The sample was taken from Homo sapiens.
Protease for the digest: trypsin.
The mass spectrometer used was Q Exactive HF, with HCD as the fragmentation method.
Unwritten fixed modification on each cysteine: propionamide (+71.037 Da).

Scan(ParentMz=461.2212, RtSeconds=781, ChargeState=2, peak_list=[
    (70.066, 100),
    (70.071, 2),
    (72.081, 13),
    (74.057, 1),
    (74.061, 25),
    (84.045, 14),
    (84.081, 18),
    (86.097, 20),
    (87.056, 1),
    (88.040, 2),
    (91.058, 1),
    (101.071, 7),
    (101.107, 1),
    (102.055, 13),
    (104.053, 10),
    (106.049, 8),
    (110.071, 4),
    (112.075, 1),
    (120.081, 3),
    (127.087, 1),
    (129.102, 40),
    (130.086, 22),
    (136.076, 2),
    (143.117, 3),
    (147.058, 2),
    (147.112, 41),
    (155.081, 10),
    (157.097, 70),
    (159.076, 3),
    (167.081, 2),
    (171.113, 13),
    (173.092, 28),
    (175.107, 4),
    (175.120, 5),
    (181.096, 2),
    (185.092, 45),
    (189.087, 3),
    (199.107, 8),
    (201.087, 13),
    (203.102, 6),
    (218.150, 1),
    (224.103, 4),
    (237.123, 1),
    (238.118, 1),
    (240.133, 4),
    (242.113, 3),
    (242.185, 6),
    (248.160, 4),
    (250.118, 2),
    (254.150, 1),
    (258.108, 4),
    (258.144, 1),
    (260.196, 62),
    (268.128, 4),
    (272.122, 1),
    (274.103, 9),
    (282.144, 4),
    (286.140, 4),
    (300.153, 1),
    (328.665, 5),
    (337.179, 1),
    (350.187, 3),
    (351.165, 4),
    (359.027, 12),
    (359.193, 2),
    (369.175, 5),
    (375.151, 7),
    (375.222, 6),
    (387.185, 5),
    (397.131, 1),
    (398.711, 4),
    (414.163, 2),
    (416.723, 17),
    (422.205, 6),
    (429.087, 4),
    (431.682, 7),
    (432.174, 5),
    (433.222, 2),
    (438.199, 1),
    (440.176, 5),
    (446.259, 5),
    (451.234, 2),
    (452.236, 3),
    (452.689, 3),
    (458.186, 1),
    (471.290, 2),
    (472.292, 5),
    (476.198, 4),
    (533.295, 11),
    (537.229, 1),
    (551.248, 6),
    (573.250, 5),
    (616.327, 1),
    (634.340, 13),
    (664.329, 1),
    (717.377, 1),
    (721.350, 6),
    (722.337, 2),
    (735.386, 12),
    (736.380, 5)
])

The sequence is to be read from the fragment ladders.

The neutral mass is 920.428 Da for the 2+ precursor at m/z 461.2212.

From the C-terminus, the y series, with water plus one proton (19.018) as its origin:
y1 147.112: +128.094 = K
y2 248.160: +101.048 = T
y3 422.205: +174.045 = C(+71.04)
y4 551.248: +129.043 = E
y5 664.329: +113.081 = L/I
y6 721.350: +57.021 = G
MH+ minus the last y ion: 200.09 = a gap that could be A + E

b-ion series, N-terminus onward, starting at 1.007 (a proton):
b2 201.087: +200.080 = a gap that could be A + E
b3 258.108: +57.021 = G

From these steps alone: {200.080}GLECTK. Each L may be isoleucine.

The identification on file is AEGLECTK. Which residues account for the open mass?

- AE: calculated 200.080, observed 200.080
The peptide's calculated mass is 920.427 Da.

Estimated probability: 0.99
Fragment annotation:
ion	m/z
y1	147.112
y2	248.160
y3	422.205
y4	551.248
y5	664.329
y6	721.350
b2	201.087
b3	258.108
y1-H2O	129.102
y1-NH3	130.086
a2	173.092
imm T	74.061
imm E-H2O	84.045
imm K-NH3	84.081
imm L/I	86.097
imm K	101.107
imm E	102.055